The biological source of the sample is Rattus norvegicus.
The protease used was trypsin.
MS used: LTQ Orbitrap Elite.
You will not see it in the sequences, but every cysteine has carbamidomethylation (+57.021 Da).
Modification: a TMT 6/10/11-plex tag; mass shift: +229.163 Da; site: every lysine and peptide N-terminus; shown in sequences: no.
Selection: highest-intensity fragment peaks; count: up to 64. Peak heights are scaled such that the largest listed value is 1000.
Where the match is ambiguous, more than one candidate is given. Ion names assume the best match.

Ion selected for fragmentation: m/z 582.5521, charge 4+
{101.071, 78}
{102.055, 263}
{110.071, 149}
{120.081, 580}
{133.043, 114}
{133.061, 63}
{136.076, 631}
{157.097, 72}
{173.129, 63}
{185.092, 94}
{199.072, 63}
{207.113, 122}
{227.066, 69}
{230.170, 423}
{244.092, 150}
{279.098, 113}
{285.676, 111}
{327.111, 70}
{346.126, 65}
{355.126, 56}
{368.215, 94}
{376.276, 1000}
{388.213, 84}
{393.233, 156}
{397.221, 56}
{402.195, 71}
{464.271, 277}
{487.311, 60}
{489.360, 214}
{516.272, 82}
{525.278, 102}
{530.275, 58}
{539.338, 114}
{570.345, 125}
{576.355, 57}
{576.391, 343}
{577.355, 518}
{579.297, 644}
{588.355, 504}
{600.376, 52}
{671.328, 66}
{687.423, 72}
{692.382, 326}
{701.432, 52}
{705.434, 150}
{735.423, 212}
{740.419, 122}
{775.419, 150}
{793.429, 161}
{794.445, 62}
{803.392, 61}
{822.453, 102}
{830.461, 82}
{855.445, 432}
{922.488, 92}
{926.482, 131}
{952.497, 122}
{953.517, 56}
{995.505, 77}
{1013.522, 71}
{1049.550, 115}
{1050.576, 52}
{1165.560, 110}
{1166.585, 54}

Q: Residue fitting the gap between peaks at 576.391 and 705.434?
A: The interval measures 129.043 and matches glutamate (E), residue mass 129.043.

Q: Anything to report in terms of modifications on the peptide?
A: No reportable modification.

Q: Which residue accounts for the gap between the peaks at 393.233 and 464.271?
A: A residue mass of 71.037, that of alanine (A), matches the observed gap of 71.038.

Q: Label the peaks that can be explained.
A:
ion	m/z
y(1) +K	376.276
y(2) +L	489.360
y(3) +S	576.391
y(4) +E	705.434
y(6) +SC	952.497
y(7) +P	1049.550
y(7)²⁺	525.278
b(1) +Y	393.233
b(2) +A	464.271
b(3) +D	579.297
b(4) +L	692.382
b(5) +T	793.429
b(8) +EDQ	1165.560
y(4)-H2O	687.423
y(7)-H2O²⁺	516.272
b(5)-H2O	775.419
int(PS-CO)	157.097
int(PS)	185.092
int(DQ)	244.092
int(TED)	346.126
imm. Q	101.071
imm. E	102.055
imm. C(cam)	133.043
imm. Y	136.076
whole tag	230.170

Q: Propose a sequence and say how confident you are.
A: YADLTEDQLPSCESLK
Confidence in the match: 99%

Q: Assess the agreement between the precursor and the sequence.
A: Referenced to the computed m/z of 582.5515, the error is +1.1 ppm.

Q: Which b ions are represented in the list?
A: b1, b2, b3, b4, b5 and b8.